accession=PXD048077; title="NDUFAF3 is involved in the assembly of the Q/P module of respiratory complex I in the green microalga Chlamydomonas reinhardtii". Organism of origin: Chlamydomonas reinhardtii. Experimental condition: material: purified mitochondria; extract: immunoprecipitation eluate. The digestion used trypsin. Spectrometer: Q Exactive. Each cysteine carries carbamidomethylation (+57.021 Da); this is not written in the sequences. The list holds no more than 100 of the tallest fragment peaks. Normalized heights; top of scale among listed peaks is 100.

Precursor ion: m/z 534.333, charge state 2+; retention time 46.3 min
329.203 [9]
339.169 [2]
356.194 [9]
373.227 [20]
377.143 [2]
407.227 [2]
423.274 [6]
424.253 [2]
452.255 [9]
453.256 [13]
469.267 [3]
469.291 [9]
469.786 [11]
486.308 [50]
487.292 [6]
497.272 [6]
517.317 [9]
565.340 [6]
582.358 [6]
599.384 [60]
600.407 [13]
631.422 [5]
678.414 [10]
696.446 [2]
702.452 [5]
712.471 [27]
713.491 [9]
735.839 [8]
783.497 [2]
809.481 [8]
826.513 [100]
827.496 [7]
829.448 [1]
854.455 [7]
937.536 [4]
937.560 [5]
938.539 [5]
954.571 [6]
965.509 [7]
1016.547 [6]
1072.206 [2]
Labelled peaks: 486.31 = y4 | 599.38 = y5 | 712.47 = y6 | 826.51 = y7 | 954.57 = y8 | 356.19 = b3 | 582.36 = b5 | 809.48 = y7-NH3 | 937.54 = y8-NH3 | 339.17 = b3-NH3 | 452.26 = b4-NH3 | 565.34 = b5-NH3 | 678.41 = b6-NH3
Likeliest peptide: LQNLLLTPR [almost certain]
Mods: none | Chemical formula: C48H86N14O13 | Theoretical neutral mass: 1066.6499 Da | Matched intensity: 62% | Bond coverage: 5 of 8 | Organism: Chlamydomonas reinhardtii | Precursor neutral mass: 1066.651 Da